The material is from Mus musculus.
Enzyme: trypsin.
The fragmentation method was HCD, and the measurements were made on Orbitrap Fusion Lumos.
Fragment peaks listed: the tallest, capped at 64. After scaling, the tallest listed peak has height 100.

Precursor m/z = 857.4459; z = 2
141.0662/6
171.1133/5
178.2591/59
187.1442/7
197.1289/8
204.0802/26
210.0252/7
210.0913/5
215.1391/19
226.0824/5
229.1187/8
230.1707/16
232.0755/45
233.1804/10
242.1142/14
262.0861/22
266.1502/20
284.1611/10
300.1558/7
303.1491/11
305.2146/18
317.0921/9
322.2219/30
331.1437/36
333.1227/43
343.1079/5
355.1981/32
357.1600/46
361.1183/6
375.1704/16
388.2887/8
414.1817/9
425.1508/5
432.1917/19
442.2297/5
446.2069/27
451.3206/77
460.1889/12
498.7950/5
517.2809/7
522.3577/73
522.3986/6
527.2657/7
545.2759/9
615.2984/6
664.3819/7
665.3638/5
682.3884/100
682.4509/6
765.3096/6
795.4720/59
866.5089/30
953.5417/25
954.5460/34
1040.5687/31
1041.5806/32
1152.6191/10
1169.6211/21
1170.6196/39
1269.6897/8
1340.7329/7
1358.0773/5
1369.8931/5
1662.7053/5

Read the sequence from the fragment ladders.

For the precursor at m/z 857.4459 in charge state 2+, the neutral mass is 1712.877 Da.

y series, reading in from the C-terminus, initial value water plus a proton (19.018):
y1 451.3206: +432.3028 = K(+304.21)
y2 522.3577: +71.0371 = A
y3 682.3884: +160.0307 = C(+57.02)
y4 795.4720: +113.0836 = L/I
y5 866.5089: +71.0369 = A
y6 953.5417: +87.0328 = S
y7 1040.5687: +87.0270 = S
y8 1169.6211: +129.0524 = E
Gap from the last y ion to MH+: 544.26 = a gap (residues unknown)

Beginning at a proton (1.007), read the b ions from the N-terminus:
b2 215.1391: +214.1318 = maybe L/I + T; order not shown
b3 375.1704: +160.0313 = C(+57.02)
b4 446.2069: +71.0365 = A
b5 545.2759: +99.0690 = V

Sequence with mass gaps: [gap 214.1318]C[Carbamidomethyl]AVESSALC[Carbamidomethyl]AK[TMTpro]. Mass does not tell L from I, so L stands for either.

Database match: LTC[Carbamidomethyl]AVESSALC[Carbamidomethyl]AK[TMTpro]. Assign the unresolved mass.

LT weighs 214.132, for the gap of 214.1318.
The peptide's calculated mass is 1712.876 Da.

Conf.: 99%
Ion assignments:
mz,ion
171.1133,internal-AV
187.1442,a2+
197.1289,b2-H2O+
204.0802,internal-C[Carbamidomethyl]A-CO
215.1391,b2+
229.1187,internal-VE
232.0755,internal-C[Carbamidomethyl]A
262.0861,internal-TC[Carbamidomethyl]
300.1558,internal-AVE
305.2146,cleaved tag
331.1437,internal-C[Carbamidomethyl]AV
333.1227,internal-TC[Carbamidomethyl]A
357.1600,b3-H2O+
375.1704,b3+
432.1917,internal-TC[Carbamidomethyl]AV
446.2069,b4+
451.3206,y1+
460.1889,internal-C[Carbamidomethyl]AVE
517.2809,a5+
522.3577,y2+
527.2657,b5-H2O+
545.2759,b5+
664.3819,y3-H2O+
665.3638,y3-NH3+
682.3884,y3+
795.4720,y4+
866.5089,y5+
953.5417,y6+
1040.5687,y7+
1041.5806,y7+ isotope
1169.6211,y8+